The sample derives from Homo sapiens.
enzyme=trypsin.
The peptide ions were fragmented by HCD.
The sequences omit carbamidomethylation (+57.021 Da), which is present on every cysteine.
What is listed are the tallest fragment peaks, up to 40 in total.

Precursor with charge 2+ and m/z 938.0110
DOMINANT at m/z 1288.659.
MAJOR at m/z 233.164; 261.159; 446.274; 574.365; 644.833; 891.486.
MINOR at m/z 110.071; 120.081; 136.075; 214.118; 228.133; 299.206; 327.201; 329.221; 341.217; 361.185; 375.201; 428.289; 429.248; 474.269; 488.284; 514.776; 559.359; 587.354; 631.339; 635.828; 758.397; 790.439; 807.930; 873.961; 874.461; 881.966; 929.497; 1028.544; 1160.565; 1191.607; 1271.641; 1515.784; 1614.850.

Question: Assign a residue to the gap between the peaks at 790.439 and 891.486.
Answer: The gap comes to 101.047. The residue that fits is threonine (T), residue mass 101.048.

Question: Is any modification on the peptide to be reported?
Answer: No.

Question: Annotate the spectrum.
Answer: 110.071 imm(H); 120.081 imm(F); 136.075 imm(Y); 214.118 VGG internal; 228.133 GGL internal; 233.164 a2; 261.159 b2; 327.201 VGGL internal; 361.185 FVGG internal; 446.274 a5; 474.269 b5; 514.776 y9^2+; 559.359 a6; 574.365 y5; 587.354 b6; 635.828 y11-H2O^2+; 644.833 y11^2+; 758.397 y14^2+; 790.439 y7; 807.930 y15^2+; 874.461 y8-NH3; 891.486 y8; 929.497 p-NH3^2+; 1028.544 y9; 1191.607 y10; 1271.641 y11-NH3; 1288.659 y11; 1515.784 y14; 1614.850 y15

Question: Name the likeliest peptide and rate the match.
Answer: IFVGGLPYHTTDASLRK (prob. 99%)

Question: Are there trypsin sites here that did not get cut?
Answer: 1 found, after R16.